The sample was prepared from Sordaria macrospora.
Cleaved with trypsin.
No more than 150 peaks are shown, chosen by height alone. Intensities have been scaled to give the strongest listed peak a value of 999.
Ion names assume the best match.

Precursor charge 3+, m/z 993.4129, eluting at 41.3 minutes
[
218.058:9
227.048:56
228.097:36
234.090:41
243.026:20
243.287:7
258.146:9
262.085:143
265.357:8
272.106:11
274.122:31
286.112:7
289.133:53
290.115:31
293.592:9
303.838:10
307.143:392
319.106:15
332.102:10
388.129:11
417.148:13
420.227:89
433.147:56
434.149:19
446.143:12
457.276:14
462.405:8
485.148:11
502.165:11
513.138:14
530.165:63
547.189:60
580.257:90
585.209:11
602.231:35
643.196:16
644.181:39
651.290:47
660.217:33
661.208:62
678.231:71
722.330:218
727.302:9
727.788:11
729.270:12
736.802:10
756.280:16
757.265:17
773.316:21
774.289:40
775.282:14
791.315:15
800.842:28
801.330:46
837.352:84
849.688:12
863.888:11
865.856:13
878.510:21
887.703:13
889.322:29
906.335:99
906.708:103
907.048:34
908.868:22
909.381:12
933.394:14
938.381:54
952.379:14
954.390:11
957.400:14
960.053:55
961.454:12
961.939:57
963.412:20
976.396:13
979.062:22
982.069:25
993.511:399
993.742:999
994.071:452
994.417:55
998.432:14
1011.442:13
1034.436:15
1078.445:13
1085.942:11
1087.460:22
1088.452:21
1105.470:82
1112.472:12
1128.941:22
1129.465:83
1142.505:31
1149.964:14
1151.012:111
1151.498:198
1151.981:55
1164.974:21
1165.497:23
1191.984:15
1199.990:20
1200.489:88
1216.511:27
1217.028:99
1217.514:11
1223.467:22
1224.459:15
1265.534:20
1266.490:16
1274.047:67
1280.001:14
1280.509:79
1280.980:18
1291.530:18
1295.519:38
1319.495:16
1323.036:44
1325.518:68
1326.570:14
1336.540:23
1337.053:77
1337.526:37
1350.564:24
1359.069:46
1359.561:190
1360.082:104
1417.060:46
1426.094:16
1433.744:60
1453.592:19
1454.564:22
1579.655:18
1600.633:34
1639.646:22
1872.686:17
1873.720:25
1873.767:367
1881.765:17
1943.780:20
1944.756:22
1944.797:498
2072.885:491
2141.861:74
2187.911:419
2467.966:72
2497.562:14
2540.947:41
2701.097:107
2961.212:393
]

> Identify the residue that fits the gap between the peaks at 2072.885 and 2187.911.
That is a gap of 115.026, so it matches aspartate (D) (residue mass 115.027).

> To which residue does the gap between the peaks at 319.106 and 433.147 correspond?
The residue matching the gap of 114.041 is asparagine (N), residue mass 114.043.

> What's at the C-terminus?
The residue is lysine (K).

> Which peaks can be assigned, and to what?
1944.80 -> y17, 2072.89 -> y18, 2187.91 -> y19, 307.14 -> y2, 1873.77 -> y16, 722.33 -> y6, 262.09 -> b2, 1151.01 -> y20++, 906.34 -> b8, 580.26 -> y4, 420.23 -> y3, 837.35 -> y7, 1105.47 -> b10, 2141.86 -> b19, 678.23 -> b6, 1325.52 -> y11, 530.17 -> b5-NH3, 661.21 -> b6-NH3, 547.19 -> b5, 433.15 -> b4, 289.13 -> y2-H2O, 651.29 -> y5, 1359.07 -> y24++, 2540.95 -> b23-H2O, 234.09 -> a2, 774.29 -> b7-NH3, 1600.63 -> y13, 660.22 -> b6-H2O, 1142.51 -> y20-NH3++, 274.12 -> internal C[Carbamidomethyl]L, 290.12 -> y2-NH3, 889.32 -> b8-NH3, 800.84 -> y13++, 1216.51 -> y21++, 1350.56 -> y24-NH3++, 1336.54 -> b24++, 1165.50 -> y10, 1128.94 -> b20++, 1087.46 -> b10-H2O, 908.87 -> y15++, 773.32 -> b7-H2O, 1199.99 -> b22++, 434.15 -> internal C[Carbamidomethyl]LC[Carbamidomethyl], 1453.59 -> y12, 791.32 -> b7, 319.11 -> b3, 1034.44 -> b9, 952.38 -> y8, 1280.00 -> b23++, 446.14 -> internal C[Carbamidomethyl]GNN, 1085.94 -> y19-NH3++, 332.10 -> internal C[Carbamidomethyl]GN, 727.30 -> y12++, 218.06 -> internal C[Carbamidomethyl]G, 286.11 -> internal GNN

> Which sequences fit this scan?
TC[Carbamidomethyl]GNNMLDKAGSEFQC[Carbamidomethyl]GRDDAAC[Carbamidomethyl]LC[Carbamidomethyl]K (high, 99%)